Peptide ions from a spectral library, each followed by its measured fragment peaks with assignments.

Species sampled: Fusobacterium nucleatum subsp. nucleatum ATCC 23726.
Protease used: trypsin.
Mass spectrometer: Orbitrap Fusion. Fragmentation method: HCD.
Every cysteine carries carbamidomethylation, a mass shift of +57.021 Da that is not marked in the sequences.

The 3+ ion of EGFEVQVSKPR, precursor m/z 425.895
117.1023 29
120.0809 999 Imm-F
129.1024 283
130.0865 69
136.0759 136
141.0660 45
141.1024 42
147.1130 102
159.0919 30
169.0611 83 b2-H2O
171.1495 31
173.1288 24
175.1193 104 y1
177.1025 117 internal GF-CO
182.1292 36
183.1131 165
187.1080 25 internal VS
191.1183 162
199.1809 29
200.1398 45 internal VQ-CO
201.1238 120 internal EV-CO
205.0976 38 internal GF
211.1082 77 internal EV-H2O
212.1398 20
216.1347 53 internal SK
217.0823 23
217.1342 70
219.1134 31
228.1348 108 internal VQ
229.1188 22 internal EV
242.1869 45
244.1662 81
245.1290 153
249.1240 61 internal FE-CO
249.1603 38
255.1458 83 y2-NH3
257.1979 21
272.1725 212 y2
275.2084 75
277.1190 80 internal FE
288.1350 34
310.1771 26
316.7109 66
334.1404 20 b3
339.1671 111
348.7121 120 y6-H2O(2+)
349.2051 102 y6-NH3(2+)
357.7173 26 y6(2+)
358.2142 43
388.2929 39
400.2677 63 y3
462.7677 40 y8-H2O(2+)
470.2728 25 y4-NH3
487.2999 445 y4
504.3192 24
535.3616 59
569.3433 20 y5-NH3
586.3683 346 y5
632.4144 85
674.3477 38
697.4014 82 y6-NH3
714.4275 173 y6
813.4957 39 y7
832.4534 26
Estimated confidence: 0.99